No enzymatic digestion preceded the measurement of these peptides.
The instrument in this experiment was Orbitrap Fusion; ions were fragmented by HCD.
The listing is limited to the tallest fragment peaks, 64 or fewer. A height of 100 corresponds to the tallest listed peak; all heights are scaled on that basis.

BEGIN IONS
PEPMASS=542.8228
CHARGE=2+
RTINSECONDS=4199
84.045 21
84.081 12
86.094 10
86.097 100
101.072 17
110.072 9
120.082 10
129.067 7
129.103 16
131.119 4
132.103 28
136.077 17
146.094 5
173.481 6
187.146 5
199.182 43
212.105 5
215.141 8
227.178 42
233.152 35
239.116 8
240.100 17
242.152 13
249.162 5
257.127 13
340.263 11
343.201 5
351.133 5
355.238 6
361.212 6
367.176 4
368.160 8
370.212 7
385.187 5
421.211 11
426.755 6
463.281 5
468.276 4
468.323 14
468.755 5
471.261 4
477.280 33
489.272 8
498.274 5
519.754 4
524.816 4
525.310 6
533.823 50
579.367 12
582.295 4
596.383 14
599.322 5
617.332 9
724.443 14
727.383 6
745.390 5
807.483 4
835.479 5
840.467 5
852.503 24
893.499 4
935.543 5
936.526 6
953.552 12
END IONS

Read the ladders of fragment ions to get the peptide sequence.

Precursor neutral mass is 1083.631 Da (m/z 542.8228, charge state 2+).

y series | from C-terminus | start H2O + H+ (19.018):
y1 132.103: +113.085 = L/I
y2 233.152: +101.049 = T
y3 361.212: +128.060 = Q
y4 489.272: +128.060 = Q
y5 617.332: +128.060 = Q
y6 745.390: +128.058 = Q
From the end of the y ladder to the whole peptide (MH+): 339.25 = a stretch of undetermined residues

We read the b series from the N-terminus, starting from a proton (1.007):
b2 227.178: +226.171 = possibly L/I + L/I
b3 340.263: +113.085 = L/I
b4 468.323: +128.060 = Q
b5 596.383: +128.060 = Q
b6 724.443: +128.060 = Q
b7 852.503: +128.060 = Q
b8 953.552: +101.049 = T
What is left from the last b ion to MH+ less water: 113.08 = L/I

What the steps support is [226.171]LQQQQTL; they leave the rest open. L is written for L/I.

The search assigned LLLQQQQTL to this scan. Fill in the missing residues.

The gap of 226.171 is LL, calculated 226.168.
Total: 1083.629 Da calculated, 1083.631 Da from the precursor.

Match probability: 99%
Fragment assignments: {"86.10": "immonium L/I", "533.82": "precursor-H2O 2+", "199.18": "a2", "227.18": "b2", "233.15": "y2", "132.10": "y1", "852.50": "b7", "84.05": "immonium Q-NH3", "101.07": "immonium Q", "468.32": "b4", "596.38": "b5", "724.44": "b6", "242.15": "internal LQ", "257.13": "internal QQ", "953.55": "b8", "340.26": "b3", "617.33": "y5", "489.27": "y4", "215.14": "y2-H2O", "370.21": "internal LQQ", "936.53": "b8-NH3", "355.24": "internal LLQ", "361.21": "y3", "727.38": "y6-H2O", "745.39": "y6", "840.47": "y7-H2O", "935.54": "b8-H2O", "343.20": "y3-H2O", "599.32": "y5-H2O", "385.19": "internal QQQ", "498.27": "internal LQQQ", "835.48": "b7-NH3", "471.26": "y4-H2O"}